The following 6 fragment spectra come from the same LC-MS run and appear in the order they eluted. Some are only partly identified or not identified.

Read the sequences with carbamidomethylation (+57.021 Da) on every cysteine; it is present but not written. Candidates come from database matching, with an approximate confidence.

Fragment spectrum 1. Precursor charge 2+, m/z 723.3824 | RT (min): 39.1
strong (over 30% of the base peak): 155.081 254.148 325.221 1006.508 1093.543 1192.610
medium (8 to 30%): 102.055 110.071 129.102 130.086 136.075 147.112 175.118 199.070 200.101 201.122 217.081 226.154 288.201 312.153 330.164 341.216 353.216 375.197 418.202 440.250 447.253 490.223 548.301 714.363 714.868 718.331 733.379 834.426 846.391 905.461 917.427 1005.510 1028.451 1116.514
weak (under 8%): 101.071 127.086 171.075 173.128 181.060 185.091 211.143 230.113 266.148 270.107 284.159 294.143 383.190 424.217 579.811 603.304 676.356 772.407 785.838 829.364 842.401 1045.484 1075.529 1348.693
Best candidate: not identified
Some peaks fit a peptide that may have been co-isolated: ESLAQAQDIDGGGGK, 2+, precursor 723.35. Ions: y1+ = 147.112; b2+ = 217.081; b3+ = 330.164; y5+ = 375.197; y6+ = 490.223; y9+ = 846.391; y10+ = 917.427; y11+ = 1045.484

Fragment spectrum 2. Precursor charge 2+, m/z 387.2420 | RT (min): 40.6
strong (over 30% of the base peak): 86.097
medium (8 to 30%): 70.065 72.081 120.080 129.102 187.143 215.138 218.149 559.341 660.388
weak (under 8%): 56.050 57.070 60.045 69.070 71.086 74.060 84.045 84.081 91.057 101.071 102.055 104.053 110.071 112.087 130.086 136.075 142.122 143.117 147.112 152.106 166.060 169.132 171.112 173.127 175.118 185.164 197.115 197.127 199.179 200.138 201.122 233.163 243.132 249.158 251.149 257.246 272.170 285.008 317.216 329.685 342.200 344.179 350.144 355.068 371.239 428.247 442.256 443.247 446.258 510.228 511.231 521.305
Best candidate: ITLEVAK 90%
Interpreted peaks: immonium L/I = 86.097; a2+ = 187.143; immonium V = 72.081; y6+ = 660.388; y1-H2O+ = 129.102; b2+ = 215.138; y2+ = 218.149; y5+ = 559.341; y1+ = 147.112; immonium K-NH3 = 84.081; y3+ = 317.216; int. TLE = 344.179; int. LE = 243.132; y1-NH3+ = 130.086; y4+ = 446.258; immonium E-H2O = 84.045; y2-NH3+ = 201.122; b2-H2O+ = 197.127; immonium T = 74.060; immonium E = 102.055; int. LEV = 342.200; int. TLEV = 443.247; y2-H2O+ = 200.138; int. VA-CO = 143.117; int. VA = 171.112; y4-H2O+ = 428.247

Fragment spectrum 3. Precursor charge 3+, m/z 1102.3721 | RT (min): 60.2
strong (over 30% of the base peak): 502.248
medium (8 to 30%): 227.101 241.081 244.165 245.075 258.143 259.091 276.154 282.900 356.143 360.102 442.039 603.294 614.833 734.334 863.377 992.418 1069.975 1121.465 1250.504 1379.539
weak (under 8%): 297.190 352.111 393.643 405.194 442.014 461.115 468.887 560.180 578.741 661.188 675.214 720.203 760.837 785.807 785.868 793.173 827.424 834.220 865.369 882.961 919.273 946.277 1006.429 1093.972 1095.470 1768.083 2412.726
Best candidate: no reliable match

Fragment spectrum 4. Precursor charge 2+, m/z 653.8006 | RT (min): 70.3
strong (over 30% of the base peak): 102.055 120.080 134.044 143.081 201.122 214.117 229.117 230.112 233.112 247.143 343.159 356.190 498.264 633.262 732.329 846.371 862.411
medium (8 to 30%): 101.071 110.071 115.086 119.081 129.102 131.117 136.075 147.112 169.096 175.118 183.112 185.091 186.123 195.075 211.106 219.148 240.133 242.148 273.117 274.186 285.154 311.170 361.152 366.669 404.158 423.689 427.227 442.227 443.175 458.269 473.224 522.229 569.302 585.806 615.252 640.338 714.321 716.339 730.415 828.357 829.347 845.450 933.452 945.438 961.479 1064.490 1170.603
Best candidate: no peptide assigned

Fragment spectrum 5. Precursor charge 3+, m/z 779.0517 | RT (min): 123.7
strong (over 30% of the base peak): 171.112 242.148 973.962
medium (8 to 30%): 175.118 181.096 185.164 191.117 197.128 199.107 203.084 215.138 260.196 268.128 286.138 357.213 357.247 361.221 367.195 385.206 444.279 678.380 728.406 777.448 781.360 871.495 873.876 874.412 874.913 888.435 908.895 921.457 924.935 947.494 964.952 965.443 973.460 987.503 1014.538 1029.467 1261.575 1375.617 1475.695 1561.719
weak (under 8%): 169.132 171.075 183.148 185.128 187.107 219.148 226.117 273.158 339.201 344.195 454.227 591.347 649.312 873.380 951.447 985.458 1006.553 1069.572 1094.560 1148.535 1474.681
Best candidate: no peptide assigned

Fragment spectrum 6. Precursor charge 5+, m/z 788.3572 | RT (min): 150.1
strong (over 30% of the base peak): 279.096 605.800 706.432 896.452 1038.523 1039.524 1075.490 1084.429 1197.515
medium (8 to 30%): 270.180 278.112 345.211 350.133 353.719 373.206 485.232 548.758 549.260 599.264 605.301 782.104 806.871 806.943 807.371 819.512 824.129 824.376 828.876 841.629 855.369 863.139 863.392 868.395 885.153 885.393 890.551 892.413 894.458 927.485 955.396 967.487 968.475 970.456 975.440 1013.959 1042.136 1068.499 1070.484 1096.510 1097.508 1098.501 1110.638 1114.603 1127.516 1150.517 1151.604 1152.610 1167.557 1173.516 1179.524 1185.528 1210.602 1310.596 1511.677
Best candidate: not identified

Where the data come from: The sample was obtained from Sparus aurata. The protease used was trypsin. Note that the instrument was Q Exactive.